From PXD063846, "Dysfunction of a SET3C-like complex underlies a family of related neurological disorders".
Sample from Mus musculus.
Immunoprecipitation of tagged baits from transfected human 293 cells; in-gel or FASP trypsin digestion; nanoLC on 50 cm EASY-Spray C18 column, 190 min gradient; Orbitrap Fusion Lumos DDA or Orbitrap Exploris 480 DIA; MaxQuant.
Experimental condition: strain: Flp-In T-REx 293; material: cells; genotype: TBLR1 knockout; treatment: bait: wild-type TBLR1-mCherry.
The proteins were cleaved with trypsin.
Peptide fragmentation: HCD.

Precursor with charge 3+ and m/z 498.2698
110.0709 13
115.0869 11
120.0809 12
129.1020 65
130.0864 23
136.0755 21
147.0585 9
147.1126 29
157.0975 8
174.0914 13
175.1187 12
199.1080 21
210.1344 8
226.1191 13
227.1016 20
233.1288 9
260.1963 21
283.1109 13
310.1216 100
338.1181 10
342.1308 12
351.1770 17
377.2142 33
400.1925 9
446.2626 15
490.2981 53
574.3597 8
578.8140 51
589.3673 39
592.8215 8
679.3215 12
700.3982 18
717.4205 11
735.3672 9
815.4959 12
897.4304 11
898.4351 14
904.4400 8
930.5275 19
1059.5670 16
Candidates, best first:
#1 AKQM(ox)FGPQVLTTR 99%
Modified residues: oxidation on M4 | Calculated mass: 1491.7868 Da | Organism: Mus musculus | Observed mass: 1491.788 Da | Residues whose order the peaks leave open: A1-G6
Fragment ions:
mz,ion
175.1187,y1
377.2142,y3
490.2981,y4
589.3673,y5
717.4205,y6
679.3215,b6
904.4400,b8
700.3982,y6-NH3
120.0809,imm F